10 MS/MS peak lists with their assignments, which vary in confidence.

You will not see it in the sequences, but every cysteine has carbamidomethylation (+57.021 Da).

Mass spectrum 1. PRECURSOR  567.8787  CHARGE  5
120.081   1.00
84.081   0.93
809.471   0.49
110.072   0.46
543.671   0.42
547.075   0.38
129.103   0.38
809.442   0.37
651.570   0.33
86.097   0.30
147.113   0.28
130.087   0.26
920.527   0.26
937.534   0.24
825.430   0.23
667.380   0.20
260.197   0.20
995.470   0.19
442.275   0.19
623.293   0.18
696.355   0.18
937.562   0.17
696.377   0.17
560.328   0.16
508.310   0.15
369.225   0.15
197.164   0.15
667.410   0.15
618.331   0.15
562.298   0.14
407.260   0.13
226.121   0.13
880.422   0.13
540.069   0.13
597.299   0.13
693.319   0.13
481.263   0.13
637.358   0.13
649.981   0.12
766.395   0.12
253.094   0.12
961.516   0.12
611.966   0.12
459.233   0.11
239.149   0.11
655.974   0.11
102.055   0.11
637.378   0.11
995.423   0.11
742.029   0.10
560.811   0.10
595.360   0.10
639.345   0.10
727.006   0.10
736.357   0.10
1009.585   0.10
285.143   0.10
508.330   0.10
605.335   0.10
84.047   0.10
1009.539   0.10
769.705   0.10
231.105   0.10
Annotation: nothing assigned
Match: not identified

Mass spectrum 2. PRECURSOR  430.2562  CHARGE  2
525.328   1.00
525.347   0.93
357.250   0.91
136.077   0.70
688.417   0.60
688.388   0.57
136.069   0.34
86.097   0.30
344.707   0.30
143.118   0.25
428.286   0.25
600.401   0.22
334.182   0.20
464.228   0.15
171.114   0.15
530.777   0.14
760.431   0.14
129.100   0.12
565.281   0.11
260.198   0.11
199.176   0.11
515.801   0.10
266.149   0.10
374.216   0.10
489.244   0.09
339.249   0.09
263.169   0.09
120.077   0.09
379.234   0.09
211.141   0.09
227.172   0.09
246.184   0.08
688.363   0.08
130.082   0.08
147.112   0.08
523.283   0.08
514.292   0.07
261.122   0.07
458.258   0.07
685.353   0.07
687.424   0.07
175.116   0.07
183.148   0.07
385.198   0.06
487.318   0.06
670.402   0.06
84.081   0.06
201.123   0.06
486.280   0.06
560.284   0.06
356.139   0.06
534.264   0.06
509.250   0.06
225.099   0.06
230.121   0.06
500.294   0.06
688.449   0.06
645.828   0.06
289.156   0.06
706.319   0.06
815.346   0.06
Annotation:
147.11: y1
487.32: y4
600.40: y5
760.43: y6
129.10: y1-H2O
84.08: imm K-NH3
86.10: imm L/I
Match: VCLLINK - 0.65; alternatively VCLLLNK - 0.20; alternatively GLYPAPLK selected as M+1 - 0.10

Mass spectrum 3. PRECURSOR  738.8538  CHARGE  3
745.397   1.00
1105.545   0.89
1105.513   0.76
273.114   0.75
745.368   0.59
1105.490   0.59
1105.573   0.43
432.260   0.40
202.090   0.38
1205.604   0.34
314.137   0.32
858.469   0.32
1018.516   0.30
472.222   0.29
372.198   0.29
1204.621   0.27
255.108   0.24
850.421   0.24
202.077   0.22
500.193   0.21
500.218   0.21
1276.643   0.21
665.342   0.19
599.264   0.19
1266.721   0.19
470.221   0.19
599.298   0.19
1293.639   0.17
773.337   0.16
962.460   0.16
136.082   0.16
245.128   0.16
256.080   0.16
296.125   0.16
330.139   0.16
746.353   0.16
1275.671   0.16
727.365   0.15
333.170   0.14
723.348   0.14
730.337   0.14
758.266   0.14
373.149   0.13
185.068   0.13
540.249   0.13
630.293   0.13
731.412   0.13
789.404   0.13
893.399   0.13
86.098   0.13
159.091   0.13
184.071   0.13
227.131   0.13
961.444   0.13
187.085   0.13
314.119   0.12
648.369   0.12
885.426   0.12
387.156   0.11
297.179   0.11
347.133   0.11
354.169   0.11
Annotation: nothing assigned
Match: unidentified

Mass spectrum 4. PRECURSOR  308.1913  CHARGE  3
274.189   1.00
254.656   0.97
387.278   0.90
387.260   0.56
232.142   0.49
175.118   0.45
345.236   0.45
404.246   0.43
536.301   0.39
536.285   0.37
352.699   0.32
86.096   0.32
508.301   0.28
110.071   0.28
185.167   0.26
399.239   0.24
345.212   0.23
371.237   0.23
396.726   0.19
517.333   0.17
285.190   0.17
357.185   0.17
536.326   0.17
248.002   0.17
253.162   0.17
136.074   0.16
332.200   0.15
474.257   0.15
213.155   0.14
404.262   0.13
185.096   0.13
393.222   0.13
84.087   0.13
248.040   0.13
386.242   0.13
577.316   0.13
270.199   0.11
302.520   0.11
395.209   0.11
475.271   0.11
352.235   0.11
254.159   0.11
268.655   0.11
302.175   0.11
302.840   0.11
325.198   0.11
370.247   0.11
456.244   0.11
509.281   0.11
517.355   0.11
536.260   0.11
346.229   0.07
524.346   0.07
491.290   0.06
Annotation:
175.12: y1
274.19: y2
387.28: y3
524.35: y4
270.20: b2
399.24: b3
536.30: b4
268.66: b4 2+
325.20: b5 2+
370.25: y3-NH3
254.16: y4-NH3 2+
396.73: y6-NH3 2+
371.24: a3
302.52: precursor-NH3 3+
86.10: imm L/I
110.07: imm H
Match: LREHLVR - 0.60

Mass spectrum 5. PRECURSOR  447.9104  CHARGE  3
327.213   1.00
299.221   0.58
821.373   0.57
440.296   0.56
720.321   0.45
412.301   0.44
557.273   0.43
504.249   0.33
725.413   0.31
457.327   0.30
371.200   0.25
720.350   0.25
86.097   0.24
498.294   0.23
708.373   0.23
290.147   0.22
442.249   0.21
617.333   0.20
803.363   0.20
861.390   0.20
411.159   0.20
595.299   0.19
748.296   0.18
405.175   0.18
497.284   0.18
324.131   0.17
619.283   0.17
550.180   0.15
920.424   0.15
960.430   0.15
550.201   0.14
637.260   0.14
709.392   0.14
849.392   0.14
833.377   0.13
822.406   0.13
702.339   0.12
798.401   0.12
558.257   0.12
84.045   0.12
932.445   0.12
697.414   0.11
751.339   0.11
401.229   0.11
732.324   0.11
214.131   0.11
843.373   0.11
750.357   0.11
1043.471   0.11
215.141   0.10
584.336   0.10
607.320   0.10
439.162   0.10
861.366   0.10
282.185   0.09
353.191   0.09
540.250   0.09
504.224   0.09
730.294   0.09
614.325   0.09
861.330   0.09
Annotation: nothing assigned
Match: unknown

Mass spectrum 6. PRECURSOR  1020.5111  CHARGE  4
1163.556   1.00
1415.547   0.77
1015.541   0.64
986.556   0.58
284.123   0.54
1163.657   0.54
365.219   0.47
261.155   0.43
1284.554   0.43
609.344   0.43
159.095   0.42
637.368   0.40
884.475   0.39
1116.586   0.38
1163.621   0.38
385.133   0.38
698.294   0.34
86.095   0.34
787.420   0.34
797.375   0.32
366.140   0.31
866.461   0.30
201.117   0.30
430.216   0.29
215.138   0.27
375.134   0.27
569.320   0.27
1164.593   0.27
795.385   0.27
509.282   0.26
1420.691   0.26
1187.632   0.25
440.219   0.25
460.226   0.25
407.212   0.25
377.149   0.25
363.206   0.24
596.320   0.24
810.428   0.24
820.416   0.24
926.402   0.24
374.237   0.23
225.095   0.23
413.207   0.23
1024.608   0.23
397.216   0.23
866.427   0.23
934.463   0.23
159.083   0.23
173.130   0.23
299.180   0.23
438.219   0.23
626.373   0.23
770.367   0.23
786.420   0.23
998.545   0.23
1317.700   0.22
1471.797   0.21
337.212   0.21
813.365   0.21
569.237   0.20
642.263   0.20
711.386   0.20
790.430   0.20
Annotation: nothing assigned
Match: unidentified

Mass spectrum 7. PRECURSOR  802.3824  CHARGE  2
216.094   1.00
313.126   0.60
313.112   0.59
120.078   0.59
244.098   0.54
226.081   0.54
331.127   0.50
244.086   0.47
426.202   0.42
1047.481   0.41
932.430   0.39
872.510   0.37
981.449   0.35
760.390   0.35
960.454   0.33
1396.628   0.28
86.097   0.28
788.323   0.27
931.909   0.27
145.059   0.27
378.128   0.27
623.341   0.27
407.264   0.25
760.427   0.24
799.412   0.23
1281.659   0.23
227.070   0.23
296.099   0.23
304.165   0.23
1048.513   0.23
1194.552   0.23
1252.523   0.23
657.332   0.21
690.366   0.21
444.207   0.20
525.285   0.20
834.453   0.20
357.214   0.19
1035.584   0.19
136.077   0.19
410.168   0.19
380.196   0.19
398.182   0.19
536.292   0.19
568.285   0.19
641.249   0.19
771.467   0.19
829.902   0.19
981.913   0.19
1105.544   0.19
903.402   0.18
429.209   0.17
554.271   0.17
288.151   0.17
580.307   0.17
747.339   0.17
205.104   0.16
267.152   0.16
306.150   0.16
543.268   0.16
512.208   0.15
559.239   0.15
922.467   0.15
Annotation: nothing assigned
Match: unidentified

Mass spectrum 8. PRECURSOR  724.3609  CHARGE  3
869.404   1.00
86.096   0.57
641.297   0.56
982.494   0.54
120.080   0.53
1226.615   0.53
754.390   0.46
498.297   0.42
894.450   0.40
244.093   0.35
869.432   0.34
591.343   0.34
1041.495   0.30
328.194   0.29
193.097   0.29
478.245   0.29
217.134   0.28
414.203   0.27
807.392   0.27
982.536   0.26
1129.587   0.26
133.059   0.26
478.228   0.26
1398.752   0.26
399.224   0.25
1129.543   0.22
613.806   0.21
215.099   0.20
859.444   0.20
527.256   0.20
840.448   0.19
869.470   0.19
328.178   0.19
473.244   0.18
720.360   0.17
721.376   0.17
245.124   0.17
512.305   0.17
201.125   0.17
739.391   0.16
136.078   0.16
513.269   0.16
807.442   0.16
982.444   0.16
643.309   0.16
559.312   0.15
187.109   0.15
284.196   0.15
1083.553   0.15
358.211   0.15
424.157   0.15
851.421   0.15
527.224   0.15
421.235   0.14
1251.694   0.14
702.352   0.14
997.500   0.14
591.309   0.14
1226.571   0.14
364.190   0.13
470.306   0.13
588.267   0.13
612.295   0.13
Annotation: nothing assigned
Match: none found

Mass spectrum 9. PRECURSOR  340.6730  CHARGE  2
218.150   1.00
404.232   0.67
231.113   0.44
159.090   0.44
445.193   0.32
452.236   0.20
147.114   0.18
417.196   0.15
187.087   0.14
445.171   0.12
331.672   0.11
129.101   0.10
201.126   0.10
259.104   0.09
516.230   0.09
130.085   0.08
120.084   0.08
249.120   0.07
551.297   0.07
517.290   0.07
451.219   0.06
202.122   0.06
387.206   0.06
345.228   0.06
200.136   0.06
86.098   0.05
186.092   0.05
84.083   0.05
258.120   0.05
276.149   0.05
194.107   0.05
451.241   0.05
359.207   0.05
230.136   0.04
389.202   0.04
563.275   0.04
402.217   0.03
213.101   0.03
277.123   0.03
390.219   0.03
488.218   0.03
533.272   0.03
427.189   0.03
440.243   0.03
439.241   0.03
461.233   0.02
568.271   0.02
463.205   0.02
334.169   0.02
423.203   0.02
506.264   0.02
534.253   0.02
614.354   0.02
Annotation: nothing assigned
Match: no confident match

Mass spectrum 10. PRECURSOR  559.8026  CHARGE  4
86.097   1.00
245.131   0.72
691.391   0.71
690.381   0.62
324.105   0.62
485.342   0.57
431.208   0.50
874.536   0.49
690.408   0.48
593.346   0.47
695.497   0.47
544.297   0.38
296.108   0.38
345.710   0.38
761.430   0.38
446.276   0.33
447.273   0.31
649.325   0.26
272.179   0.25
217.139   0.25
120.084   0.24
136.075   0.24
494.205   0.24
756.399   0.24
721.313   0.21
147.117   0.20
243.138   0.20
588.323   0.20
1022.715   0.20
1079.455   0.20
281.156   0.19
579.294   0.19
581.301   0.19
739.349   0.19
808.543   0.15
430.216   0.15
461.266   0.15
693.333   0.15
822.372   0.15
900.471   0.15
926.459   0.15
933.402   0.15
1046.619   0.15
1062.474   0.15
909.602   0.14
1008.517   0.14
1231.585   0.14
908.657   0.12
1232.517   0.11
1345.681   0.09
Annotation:
446.28: y3
593.35: y4
690.41: y5
761.43: y6
874.54: y7
324.11: b2
494.21: b4
933.40: b8-H2O
1062.47: b9-NH3
1231.59: b11-H2O
296.11: a2
431.21: internal-PFW
544.30: internal-PFWL
86.10: imm L/I
120.08: imm F
136.08: imm Y
Match: YCIGLNETQLGIIAPFWLK - 0.90
Modified residues: only the fixed ones
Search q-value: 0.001
Protein match: Enoyl-CoA delta isomerase 1, mitochondrial (ECI1, P42126)
Residues whose order the peaks leave open: Y1-C2, I3-G4, L5-I12, W17-K19

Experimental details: The sample was obtained from Homo sapiens. Shotgun proteome profiling of a human induced pluripotent stem cell line using a long monolithic silica C18 column without prefractionation. Replicate injections were measured to build a protein database; no experimental comparison is designed. For digestion, trypsin was used. Mass spectrometer: TripleTOF 5600.